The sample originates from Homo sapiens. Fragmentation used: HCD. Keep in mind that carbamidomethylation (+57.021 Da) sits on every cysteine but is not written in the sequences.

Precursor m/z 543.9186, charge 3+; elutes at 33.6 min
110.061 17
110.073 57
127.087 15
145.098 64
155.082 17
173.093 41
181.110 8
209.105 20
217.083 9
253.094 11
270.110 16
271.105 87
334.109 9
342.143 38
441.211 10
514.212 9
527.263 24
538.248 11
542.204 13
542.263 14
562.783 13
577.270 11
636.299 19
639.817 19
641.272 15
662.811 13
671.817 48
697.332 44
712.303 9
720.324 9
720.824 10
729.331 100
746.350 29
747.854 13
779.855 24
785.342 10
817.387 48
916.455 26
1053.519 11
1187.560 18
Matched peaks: 110.073 = H immonium | 145.098 = a2 | 155.082 = b2-H2O | 173.093 = b2 | 181.110 = internal AH-CO | 209.105 = internal AH | 217.083 = internal TD | 253.094 = y2-H2O | 270.110 = b3-H2O | 271.105 = y2 | 334.109 = internal DAM(+15.99) | 342.143 = y3 | 441.211 = y4 | 527.263 = y10^2 | 538.248 = prec-NH3^3 | 542.263 = y5 | 562.783 = y11^2 | 636.299 = y12^2 | 639.817 = y13-CH4SO^2 | 662.811 = y13-H2O^2 | 671.817 = y13^2 | 697.332 = y14-CH4SO^2 | 720.324 = y14-H2O^2 | 720.824 = y14-H2O^2+i | 729.331 = y14^2 | 746.350 = y7 | 747.854 = y15-CH4SO^2 | 779.855 = y15^2 | 817.387 = y8 | 916.455 = y9 | 1053.519 = y10
Suggested sequence: ATDAM(+15.99)AHVAGFTVAHD (firm, 99%)
Formula: C69H104N20O24S; Monoisotopic mass: 1628.7253 Da; Neutral mass: 1628.734 Da; Order not fixed by the main ion series: G10-F11, H15-D16